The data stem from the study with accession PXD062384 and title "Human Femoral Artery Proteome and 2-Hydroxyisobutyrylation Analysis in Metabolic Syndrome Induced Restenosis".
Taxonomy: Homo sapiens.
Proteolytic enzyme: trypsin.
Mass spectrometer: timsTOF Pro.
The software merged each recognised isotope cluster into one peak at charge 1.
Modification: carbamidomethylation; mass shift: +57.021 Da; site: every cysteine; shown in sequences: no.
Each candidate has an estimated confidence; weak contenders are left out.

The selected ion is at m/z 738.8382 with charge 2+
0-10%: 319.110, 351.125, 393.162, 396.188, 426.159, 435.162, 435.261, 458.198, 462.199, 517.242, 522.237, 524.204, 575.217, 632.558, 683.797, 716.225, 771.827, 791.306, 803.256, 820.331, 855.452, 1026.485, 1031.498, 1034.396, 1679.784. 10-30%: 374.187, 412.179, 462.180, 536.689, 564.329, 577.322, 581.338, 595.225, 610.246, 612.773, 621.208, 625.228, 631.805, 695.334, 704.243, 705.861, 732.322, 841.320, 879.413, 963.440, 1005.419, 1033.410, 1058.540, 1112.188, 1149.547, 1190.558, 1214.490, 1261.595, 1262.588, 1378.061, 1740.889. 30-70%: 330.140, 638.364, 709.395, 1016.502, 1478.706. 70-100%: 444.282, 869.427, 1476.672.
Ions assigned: y(4) (444.282); y(5) +H (581.338); y(6) +G (638.364); y(7) +A (709.395); y(8) +C (869.427); y(9) +F (1016.502); y(11) +NM (1261.595); y(12)(2+) +Q (695.334); b(3) +SQN (330.140); b(9) (1033.410); parent (1476.672); internal-NMF (393.162); internal-CAGH (426.159); y(11) iso1 (1262.588)
Proposed peptides:
* SQNMFCAGHPSLK (prob. 99%)
Modifications: only the fixed ones | Molecular formula: C62H97N19O19S2 | Theoretical neutral mass: 1475.6650 Da | Bond coverage: 9 of 12 | Species: Homo sapiens | Observed mass: 1475.662 Da | Peptide ends: one end was not made by the enzyme | Order taken from the database: P10-K13